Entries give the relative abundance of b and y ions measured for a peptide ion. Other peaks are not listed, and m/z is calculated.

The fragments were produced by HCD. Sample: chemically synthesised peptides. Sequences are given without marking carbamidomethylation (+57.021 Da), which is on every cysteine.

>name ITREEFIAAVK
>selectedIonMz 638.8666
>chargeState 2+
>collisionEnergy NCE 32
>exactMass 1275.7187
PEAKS
1130.62:34 = b10
1031.55:100 = b9
960.51:47 = b8
906.49:3 = y8
889.48:26 = b7
776.39:31 = b6
648.41:2 = y6
629.33:13 = b5
582.32:2 = y10++
531.80:1 = y9++
516.28:7 = b9++
501.34:2 = y5
500.28:2 = b4
480.76:18 = b8++
445.24:10 = b7++
388.70:5 = b6++
388.26:16 = y4
371.24:4 = b3
317.22:21 = y3
246.18:48 = y2
215.14:3 = b2
147.11:79 = y1

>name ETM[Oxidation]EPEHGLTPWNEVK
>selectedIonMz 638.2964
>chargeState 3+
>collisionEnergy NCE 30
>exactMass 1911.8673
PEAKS
1180.61:2 = y10
1043.55:24 = y9
986.53:6 = y8
873.45:26 = y7
841.90:15 = y14++
772.40:100 = y6
768.38:10 = y13++
703.86:62 = y12++
675.35:15 = y5
655.33:5 = y11++
590.81:29 = y10++
489.27:13 = y4
437.23:9 = y7++
386.70:46 = y6++
378.13:3 = b3
375.22:3 = y3
246.18:22 = y2
231.10:6 = b2
147.11:18 = y1

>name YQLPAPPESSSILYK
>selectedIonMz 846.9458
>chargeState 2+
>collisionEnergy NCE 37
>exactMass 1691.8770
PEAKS
1401.76:2 = y13
1288.68:11 = y12
1191.63:4 = y11
1120.59:48 = y10
1023.54:21 = y9
926.48:3 = y8
797.44:8 = y7
623.38:4 = y5
560.80:43 = y10++
512.27:11 = y9++
423.26:3 = y3
405.21:7 = b3
310.18:12 = y2
292.13:100 = b2
147.11:10 = y1

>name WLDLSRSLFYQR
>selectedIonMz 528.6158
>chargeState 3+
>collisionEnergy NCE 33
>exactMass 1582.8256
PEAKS
813.43:4 = y6
726.39:2 = y5
699.38:79 = y11++
642.84:100 = y10++
613.31:8 = y4
585.32:39 = y9++
528.78:8 = y8++
485.27:1 = y7++
466.24:5 = y3
303.18:2 = y2
300.17:3 = b2
175.12:5 = y1